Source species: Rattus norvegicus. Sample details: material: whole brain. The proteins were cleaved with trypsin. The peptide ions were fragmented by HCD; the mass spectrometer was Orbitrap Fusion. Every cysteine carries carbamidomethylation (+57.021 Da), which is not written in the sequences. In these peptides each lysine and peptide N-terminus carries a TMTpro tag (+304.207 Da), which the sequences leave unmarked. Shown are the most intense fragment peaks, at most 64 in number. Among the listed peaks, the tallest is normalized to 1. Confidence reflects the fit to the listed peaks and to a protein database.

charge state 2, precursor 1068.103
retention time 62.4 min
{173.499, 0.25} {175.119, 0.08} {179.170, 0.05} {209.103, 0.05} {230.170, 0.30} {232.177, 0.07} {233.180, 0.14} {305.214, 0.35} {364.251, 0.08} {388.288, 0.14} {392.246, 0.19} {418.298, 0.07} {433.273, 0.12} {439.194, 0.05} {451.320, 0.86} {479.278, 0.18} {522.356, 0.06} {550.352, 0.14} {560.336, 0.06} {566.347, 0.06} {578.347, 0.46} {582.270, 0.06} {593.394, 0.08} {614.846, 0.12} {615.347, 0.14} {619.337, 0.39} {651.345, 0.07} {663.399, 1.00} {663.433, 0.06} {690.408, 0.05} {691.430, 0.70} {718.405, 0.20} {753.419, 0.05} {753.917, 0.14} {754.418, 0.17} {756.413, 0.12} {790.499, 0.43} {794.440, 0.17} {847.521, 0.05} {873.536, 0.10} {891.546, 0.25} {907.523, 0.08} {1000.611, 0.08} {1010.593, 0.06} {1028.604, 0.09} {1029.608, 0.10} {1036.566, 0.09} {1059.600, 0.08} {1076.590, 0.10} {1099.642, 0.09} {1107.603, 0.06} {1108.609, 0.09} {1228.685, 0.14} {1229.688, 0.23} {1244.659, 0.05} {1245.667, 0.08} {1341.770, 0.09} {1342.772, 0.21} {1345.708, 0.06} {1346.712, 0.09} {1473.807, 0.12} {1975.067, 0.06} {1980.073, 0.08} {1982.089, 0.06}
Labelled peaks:
- int. HA, 209.103
- whole tag, 305.214
- a1, 364.251
- b1, 392.246
- int. THAE, 439.194
- y1, 451.320
- b2, 479.278
- a3, 550.352
- b3-18, 560.336
- y2, 566.347
- b3, 578.347
- b9^2+, 614.846
- b9^2+ iso1, 615.347
- y3, 663.399
- a4, 663.433
- b4, 691.430
- b5, 790.499
- y4, 794.440
- b6-18, 873.536
- b6, 891.546
- y5, 907.523
- a7, 1000.611
- b7-18, 1010.593
- b7, 1028.604
- b7 iso1, 1029.608
- y6, 1036.566
- precursor-17^2+, 1059.600
- b8, 1099.642
- y7, 1107.603
- b9, 1228.685
- y8, 1244.659
- b10, 1341.770
- y9, 1345.708
- y9 iso1, 1346.712
Best hit: SSVLVTHAELMPDK
Conf.: very strong
Chemical formula: C82[13C]14H161N19[15N]4O28S | Matched intensity: 64% | Cleavages seen: 13 of 13 | Neutral mass: 2134.191 Da | Residues whose order the peaks leave open: none